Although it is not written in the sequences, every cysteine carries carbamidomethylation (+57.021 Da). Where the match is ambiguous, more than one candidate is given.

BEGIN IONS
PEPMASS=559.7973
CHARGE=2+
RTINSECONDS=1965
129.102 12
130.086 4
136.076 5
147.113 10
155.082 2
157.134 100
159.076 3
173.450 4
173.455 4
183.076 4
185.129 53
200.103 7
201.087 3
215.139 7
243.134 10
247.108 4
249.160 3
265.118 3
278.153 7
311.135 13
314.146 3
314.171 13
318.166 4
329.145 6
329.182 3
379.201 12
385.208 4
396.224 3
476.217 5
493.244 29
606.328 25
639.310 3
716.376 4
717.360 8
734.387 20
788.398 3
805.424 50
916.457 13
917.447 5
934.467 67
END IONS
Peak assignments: 147.11 y1 +K | 278.15 y2 +M | 379.20 y3 +T | 493.24 y4 +N | 606.33 y5 +I | 734.39 y6 +Q | 805.42 y7 +A | 934.47 y8 +E | 185.13 b2 +AL | 314.17 b3 +E | 385.21 b4 +A | 129.10 y1-H2O | 130.09 y1-NH3 | 476.22 y4-NH3 | 716.38 y6-H2O | 717.36 y6-NH3 | 788.40 y7-NH3 | 916.46 y8-H2O | 917.45 y8-NH3 | 157.13 a2 | 183.08 int EA-H2O | 200.10 int AQ | 201.09 int EA | 215.14 int LE-CO | 243.13 int LE | 311.14 int EAQ-H2O | 329.15 int EAQ | 329.18 int INT
Matches: {"ALEAQINTMK": "very high"}
Molecular formula: C47H83N13O16S | Theoretical neutral mass: 1117.5801 Da | Precursor error: -0.1 ppm | Intensity explained: 93% | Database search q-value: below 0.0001 | Source protein: Methyl-accepting chemotaxis protein (SMUL_0302, A0AA86AJU1) | Protein positions: 208-217 | Precursor neutral mass: 1117.580 Da

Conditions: Species listed for the study: Sulfurospirillum multivorans and Sulfurospirillum cavolei NBRC 109482. Recorded for this sample: material: cells; extract: crude extract, short SDS gel cleanup. For digestion, trypsin was used. For these measurements the instrument was Orbitrap Fusion and fragmentation was done by HCD.